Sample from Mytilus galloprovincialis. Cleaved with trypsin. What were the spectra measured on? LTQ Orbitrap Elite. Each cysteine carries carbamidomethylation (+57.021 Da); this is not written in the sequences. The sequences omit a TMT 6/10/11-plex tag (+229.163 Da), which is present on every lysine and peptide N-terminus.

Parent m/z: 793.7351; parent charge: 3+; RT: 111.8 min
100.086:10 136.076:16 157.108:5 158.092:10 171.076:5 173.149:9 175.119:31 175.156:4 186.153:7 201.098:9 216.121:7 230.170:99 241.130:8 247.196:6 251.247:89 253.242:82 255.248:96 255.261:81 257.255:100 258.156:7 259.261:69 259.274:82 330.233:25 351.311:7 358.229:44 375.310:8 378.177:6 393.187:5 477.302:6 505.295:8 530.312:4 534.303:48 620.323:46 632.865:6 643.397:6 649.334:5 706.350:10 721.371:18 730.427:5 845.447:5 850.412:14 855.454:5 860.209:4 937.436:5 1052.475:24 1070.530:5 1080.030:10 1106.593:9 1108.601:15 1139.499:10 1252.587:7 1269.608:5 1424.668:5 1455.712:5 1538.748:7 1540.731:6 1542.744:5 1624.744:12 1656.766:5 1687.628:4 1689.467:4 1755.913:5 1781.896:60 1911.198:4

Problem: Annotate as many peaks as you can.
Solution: {"175.119": "y1", "358.229": "b1", "505.295": "b2", "620.323": "b3", "721.371": "b4", "850.412": "b5", "1052.475": "b7", "1139.499": "b8", "1252.587": "b9", "1781.896": "b12", "157.108": "y1-H2O", "158.092": "y1-NH3", "258.156": "y2-CH4SO", "534.303": "y4-CH4SO", "649.334": "y5-CH4SO", "706.350": "y6-CH4SO", "330.233": "a1", "477.302": "a2", "530.312": "KGD internal", "643.397": "LKGD internal", "136.076": "imm Y", "230.170": "intact tag"}

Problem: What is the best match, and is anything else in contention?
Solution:
1. QFDTESDSLKGDLYM(ox)R: 99%

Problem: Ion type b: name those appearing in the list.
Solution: b1, b2, b3, b4, b5, b7, b8, b9 and b12.